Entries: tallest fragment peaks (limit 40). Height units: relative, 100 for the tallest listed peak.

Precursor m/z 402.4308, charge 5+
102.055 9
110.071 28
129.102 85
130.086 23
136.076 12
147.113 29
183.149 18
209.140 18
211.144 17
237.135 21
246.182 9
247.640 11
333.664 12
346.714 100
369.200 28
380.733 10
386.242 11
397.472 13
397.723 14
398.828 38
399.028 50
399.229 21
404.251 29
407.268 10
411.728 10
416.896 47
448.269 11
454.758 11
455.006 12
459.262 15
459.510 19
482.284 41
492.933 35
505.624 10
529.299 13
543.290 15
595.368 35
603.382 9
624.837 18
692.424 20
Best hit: HVKEGDVLRVDLDKGTVK
Conf.: good
Formula: C87H150N26O28
Theoretical neutral mass: 2007.1113 Da
Backbone bonds with an ion: 8 of 17
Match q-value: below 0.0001
Protein match: 3-isopropylmalate dehydratase small subunit (leuD, Q6M0Y2)
Protein's organism: Methanococcus maripaludis
Residues whose order the peaks leave open: H1-V2, K3-E4, G5-D6, V7-D11, L12-D13, G15-T16
Peak identities:
147.113  y1 +K
246.182  y2 +V
404.251  y4 +GT
380.733  y7²⁺ +LDK
448.269  y12³⁺
505.624  y14³⁺ +GD
237.135  b2 +HV
247.640  b4²⁺ +KE
333.664  b6²⁺ +GD
624.837  b11²⁺
416.896  b11³⁺
492.933  b13³⁺ +LD
129.102  y1-H2O
130.086  y1-NH3
386.242  y4-H2O
209.140  a2
398.828  parent-H2O⁵⁺
399.028  parent-NH3⁵⁺
102.055  immonium E
110.071  immonium H
399.229  parent-NH3⁵⁺ iso1

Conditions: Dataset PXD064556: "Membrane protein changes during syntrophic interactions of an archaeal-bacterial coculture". The study covers Nitratidesulfovibrio vulgaris str. Hildenborough and Methanococcus maripaludis S2. Sample details: treatment: monoculture; material: whole cells; medium: CCMA medium, anaerobic, 37 °C; time: stationary phase. For digestion, trypsin was used. The spectra come from Orbitrap Exploris 480, and fragmentation was by HCD.